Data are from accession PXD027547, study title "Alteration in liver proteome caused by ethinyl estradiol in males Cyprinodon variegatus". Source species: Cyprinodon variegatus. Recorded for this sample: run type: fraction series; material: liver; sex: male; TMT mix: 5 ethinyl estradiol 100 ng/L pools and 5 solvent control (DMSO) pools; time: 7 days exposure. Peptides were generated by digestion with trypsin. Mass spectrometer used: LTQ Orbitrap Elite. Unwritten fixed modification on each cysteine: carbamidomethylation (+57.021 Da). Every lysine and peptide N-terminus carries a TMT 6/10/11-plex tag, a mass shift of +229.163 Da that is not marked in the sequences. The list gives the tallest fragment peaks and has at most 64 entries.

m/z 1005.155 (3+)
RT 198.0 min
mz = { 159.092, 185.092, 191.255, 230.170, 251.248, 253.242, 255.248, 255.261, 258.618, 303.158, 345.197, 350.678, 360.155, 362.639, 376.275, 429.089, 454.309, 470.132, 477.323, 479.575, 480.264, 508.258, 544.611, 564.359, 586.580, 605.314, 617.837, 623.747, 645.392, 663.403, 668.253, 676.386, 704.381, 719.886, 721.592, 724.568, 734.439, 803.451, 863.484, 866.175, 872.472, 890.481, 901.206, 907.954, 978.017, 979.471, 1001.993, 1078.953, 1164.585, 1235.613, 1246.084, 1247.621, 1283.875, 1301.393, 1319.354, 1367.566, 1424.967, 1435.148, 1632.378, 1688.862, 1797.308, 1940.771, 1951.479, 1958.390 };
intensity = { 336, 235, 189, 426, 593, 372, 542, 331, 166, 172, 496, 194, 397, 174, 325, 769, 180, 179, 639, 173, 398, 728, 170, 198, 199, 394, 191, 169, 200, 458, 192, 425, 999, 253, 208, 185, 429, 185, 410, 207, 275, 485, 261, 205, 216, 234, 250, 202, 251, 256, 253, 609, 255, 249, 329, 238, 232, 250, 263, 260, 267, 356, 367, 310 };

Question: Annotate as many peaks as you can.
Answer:
ion	m/z
y1 +K	376.275
y2 +T	477.323
y3 +W	663.403
y4 +A	734.439
y5 +E	863.484
y7 +DW	1164.585
b1 +D	345.197
b2 +Y	508.258
b3 +P	605.314
b4 +V	704.381
b5 +V	803.451
b6 +S	890.481
b9 +IED	1247.621
y3-H2O	645.392
b6-H2O	872.472
a2	480.264
a4	676.386
int(DPF)	360.155
immonium W	159.092
cleaved tag	230.170

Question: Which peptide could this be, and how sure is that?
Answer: DYPVVSIEDPFDQDDWEAWTK (confidence 0.99)

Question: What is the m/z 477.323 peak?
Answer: The peak at m/z 477.323 comes from y2, that is, the last 2 residues (TK), charge 1+.